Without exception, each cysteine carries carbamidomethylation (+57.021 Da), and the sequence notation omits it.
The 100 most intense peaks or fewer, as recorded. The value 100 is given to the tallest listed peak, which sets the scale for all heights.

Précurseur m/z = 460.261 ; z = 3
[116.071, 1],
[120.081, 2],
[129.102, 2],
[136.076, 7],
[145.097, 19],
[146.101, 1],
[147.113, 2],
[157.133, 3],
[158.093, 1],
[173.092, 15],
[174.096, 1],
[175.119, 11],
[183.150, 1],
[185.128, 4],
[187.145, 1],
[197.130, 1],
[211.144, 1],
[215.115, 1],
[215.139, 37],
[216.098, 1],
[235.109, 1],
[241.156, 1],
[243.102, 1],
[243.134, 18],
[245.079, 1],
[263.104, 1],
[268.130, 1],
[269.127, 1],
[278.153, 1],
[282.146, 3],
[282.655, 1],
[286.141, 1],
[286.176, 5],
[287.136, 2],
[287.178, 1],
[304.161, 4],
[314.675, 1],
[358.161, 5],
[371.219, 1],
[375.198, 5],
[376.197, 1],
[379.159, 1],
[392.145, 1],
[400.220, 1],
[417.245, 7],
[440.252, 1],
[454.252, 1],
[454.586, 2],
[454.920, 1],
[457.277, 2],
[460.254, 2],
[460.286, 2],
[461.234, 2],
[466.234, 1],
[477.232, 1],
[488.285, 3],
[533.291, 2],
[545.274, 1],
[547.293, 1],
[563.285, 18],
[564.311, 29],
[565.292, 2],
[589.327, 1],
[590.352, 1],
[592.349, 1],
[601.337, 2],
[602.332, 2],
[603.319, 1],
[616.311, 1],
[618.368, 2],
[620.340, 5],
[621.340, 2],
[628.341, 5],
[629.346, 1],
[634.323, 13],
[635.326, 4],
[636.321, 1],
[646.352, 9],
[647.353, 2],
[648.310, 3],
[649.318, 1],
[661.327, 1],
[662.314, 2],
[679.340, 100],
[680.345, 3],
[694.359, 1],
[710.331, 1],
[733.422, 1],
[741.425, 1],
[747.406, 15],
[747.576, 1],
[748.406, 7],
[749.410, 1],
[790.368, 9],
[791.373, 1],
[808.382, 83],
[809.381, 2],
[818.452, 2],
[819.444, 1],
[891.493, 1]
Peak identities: 175.12 [y1], 304.16 [y2], 375.20 [y3], 488.29 [y4], 589.33 [y5], 646.35 [y6], 457.28 [b4], 620.34 [b5], 733.42 [b6], 891.49 [b8], 158.09 [y1-NH3], 287.14 [y2-NH3], 628.34 [y6-H2O], 314.68 [y6-H2O++], 741.43 [y7-H2O], 371.22 [y7-H2O++], 440.25 [b4-NH3], 602.33 [b5-H2O], 603.32 [b5-NH3], 454.25 [prec-H2O+++], 454.59 [prec-NH3+++], 136.08 [imm. Y], 376.20 [y3 iso1], 454.92 [prec-NH3+++ iso1], 621.34 [b5 iso1], 629.35 [y6-H2O iso1], 647.35 [y6 iso1]
Interpretation: KLSQYLGTIAER, probability 90%
Theoretical neutral mass: 1377.7616 Da
Backbone bonds with an ion: 8 of 11
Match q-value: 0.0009
Measured neutral mass: 1377.761 Da
Residues whose order the peaks leave open: K1-Q4
Looks chimeric with: IEDFLER (2+), giving 243.13 [b2], 358.16 [b3], 417.25 [y3], 564.31 [y4], 679.34 [y5], 808.38 [y6]

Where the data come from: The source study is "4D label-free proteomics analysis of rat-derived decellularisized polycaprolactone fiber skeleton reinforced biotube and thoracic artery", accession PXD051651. The sample material stems from Rattus norvegicus. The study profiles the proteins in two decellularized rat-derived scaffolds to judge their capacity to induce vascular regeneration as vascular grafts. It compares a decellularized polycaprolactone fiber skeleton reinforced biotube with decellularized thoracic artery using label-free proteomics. Sample conditions: material: decellularized polycaprolactone fiber reinforced biotube. The digestion used trypsin. These are HCD spectra acquired on Orbitrap Fusion.